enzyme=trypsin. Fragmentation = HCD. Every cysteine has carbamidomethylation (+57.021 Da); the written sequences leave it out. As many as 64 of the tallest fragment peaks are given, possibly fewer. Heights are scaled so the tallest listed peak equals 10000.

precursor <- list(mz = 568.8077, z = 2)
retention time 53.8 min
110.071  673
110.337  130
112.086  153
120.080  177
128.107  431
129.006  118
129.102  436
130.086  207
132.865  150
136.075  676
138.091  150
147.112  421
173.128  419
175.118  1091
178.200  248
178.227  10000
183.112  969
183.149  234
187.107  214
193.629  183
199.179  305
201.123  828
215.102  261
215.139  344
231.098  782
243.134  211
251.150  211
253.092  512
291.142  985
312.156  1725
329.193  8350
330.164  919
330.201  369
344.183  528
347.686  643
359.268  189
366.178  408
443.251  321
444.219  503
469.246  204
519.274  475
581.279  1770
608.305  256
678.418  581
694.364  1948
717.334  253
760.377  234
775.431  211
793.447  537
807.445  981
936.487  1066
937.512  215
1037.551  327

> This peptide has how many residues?
Residue count: 10.

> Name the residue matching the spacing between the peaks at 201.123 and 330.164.
A difference of 129.041 is observed; it matches glutamate (E), residue mass 129.043.

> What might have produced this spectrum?
VTEIIHDPGR (very high, 99%)

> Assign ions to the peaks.
329.19 y3 | 694.36 y6 | 581.28 y5 | 312.16 b3-H2O | 175.12 y1 | 936.49 y8 | 291.14 y5++ | 807.45 y7 | 183.11 b2-H2O | 330.16 b3 | 201.12 b2 | 231.10 int TE | 110.07 imm. H | 347.69 y6++ | 344.18 int TEI | 253.09 int HD | 444.22 y4 | 519.27 y9++ | 173.13 a2 | 366.18 int IHD | 215.14 int EI-CO | 443.25 b4 | 243.13 int EI | 251.15 int IH | 112.09 imm. R-NH3

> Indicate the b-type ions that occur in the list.
b2, b3 and b4.

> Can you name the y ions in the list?
y1, y3, y4, y5, y6, y7, y8 and y9.